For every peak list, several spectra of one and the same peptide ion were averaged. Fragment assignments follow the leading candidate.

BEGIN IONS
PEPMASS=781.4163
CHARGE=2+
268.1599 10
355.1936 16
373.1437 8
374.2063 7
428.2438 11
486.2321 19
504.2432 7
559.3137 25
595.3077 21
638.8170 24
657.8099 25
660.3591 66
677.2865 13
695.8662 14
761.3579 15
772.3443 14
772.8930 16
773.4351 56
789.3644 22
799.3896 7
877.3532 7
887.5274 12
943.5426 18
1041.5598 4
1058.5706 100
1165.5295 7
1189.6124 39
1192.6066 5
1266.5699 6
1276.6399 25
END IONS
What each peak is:
y10: 1058.57
y6: 660.36
y7: 773.44
y11: 1189.61
y5: 559.31
y12: 1276.64
y12^2: 638.82
b8: 789.36
y11^2: 595.31
b5-H2O: 486.23
y9: 943.54
parent-NH3^2: 772.89
b4-H2O: 355.19
b8-NH3: 772.34
y4-NH3: 428.24
b3-H2O: 268.16
b5: 504.24
Interpretation: ATLSMN(deam)GIITNQIGK - 0.99
Modified residues: deamidation on N6 | Elemental formula: C66H116N18O23S | Share of listed intensity explained: 79% | Taxon: Zea mays

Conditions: Organism: Zea mays. The fragmentation method was CID.